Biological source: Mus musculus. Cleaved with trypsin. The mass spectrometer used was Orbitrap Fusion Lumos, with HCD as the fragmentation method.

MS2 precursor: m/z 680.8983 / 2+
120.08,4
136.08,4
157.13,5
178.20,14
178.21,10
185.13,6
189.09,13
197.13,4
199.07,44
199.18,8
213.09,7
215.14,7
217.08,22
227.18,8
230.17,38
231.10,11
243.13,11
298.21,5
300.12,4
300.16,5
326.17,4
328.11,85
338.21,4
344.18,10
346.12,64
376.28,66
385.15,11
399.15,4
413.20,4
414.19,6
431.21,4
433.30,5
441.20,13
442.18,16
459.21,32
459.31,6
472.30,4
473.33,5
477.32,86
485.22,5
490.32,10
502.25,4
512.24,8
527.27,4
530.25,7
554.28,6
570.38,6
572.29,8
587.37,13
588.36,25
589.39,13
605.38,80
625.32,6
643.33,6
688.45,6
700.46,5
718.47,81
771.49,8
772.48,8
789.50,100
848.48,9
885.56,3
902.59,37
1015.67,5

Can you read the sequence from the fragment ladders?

Precursor m/z 680.8983 at 2+ works out to 1359.782 Da neutral mass.

y ladder (C-terminus first), start = water + proton (19.018):
y1 376.28: +357.26 = K(+229.16)
y2 477.32: +101.04 = T
y3 605.38: +128.06 = Q
y4 718.47: +113.09 = L/I
y5 789.50: +71.03 = A
y6 902.59: +113.09 = L/I
y7 1015.67: +113.08 = L/I
Step from the final y ion to the whole peptide (MH+): 345.12 = a stretch of undetermined residues

Reading from the N-terminal end, the b series starts at a proton (1.007):
b2 217.08: +216.07 = a mass that would fit D + T, or E + S
b3 346.12: +129.04 = E
b4 459.21: +113.09 = L/I
b5 572.29: +113.08 = L/I
b6 643.33: +71.04 = A

From these steps alone: <gap 216.07>ELLALQTK[+229.1629]. Each L may be isoleucine.

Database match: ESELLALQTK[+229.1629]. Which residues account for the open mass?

The gap of 216.07 is ES, calculated 216.075.
Total: 1359.781 Da calculated, 1359.782 Da from the precursor.

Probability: 99%
Labelled peaks:
y1	376.28
y2	477.32
y3	605.38
y4	718.47
y5	789.50
y6	902.59
y7	1015.67
b2	217.08
b3	346.12
b4	459.21
b5	572.29
b6	643.33
y2-H2O	459.31
y3-H2O	587.37
y3-NH3	588.36
y4-H2O	700.46
y5-H2O	771.49
y5-NH3	772.48
y6-NH3	885.56
b2-H2O	199.07
b3-H2O	328.11
b4-H2O	441.20
b5-H2O	554.28
b6-H2O	625.32
a2	189.09
a4	431.21
int. LA-CO	157.13
int. LA	185.13
int. LL-CO	199.18
int. EL-CO	215.14
int. LL	227.18
int. EL	243.13
int. LLA	298.21
cleaved tag	230.17